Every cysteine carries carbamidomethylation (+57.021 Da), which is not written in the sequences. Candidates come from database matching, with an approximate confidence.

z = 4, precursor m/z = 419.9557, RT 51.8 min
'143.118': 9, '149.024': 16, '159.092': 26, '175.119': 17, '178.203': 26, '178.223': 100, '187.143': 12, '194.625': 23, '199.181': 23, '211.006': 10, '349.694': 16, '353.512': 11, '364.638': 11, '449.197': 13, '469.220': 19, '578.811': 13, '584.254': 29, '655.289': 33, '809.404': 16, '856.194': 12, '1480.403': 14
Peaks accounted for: y5 = 655.289 | y4 = 584.254 | y3 = 469.220 | y1 = 175.119 | b6 = 809.404
Call: K(gg)HIMGQNVADYMR [good, 90%]
Mods: a diglycine remnant of ubiquitin on K1 | Calculated mass: 1675.7923 Da | Precursor error: +0.8 ppm | Bond coverage: 5 of 12 | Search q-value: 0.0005 | Protein: Large ribosomal subunit protein uL18 (RPL5, P46777) | Order taken from the database: K1-Q6, N7-V8, Y11-M12

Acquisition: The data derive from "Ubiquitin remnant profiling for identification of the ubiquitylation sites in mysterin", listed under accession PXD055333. Sample: Homo sapiens. The sample: strain: HEK293T; material: cells; extract: K-ε-GG ubiquitin remnant peptide enrichment. Peptides were produced with trypsin as the protease. The fragmentation method was HCD, and the measurements were made on Orbitrap Fusion Lumos.